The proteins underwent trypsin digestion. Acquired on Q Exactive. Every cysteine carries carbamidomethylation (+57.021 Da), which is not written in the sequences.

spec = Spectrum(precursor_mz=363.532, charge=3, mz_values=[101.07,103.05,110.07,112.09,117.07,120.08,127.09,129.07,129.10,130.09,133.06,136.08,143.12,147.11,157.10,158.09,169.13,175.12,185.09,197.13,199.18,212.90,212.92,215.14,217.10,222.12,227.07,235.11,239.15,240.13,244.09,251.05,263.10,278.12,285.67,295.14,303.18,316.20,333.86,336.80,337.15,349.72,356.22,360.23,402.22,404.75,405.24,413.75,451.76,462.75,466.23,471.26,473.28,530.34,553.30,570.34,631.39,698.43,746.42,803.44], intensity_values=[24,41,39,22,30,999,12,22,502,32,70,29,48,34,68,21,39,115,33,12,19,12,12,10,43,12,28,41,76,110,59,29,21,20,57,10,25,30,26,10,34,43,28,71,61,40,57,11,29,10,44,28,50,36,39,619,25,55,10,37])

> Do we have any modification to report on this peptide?
Nope.

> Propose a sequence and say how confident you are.
  FDQKPGLQR | firm

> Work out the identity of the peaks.
175.12 → y1
303.18 → y2
570.34 → y5
285.67 → y5(2+)
698.43 → y6
349.72 → y6(2+)
413.75 → y7(2+)
471.26 → y8(2+)
263.10 → b2
158.09 → y1-17
553.30 → y5-17
405.24 → y7-17(2+)
462.75 → y8-17(2+)
235.11 → a2
244.09 → internal DQ
101.07 → imm Q
112.09 → imm R-17
120.08 → imm F

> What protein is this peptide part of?
Cingulin-like protein 1 (Cgnl1, Q6AW69), residues 361 to 369.

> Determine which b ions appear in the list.
b2.

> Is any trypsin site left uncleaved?
No.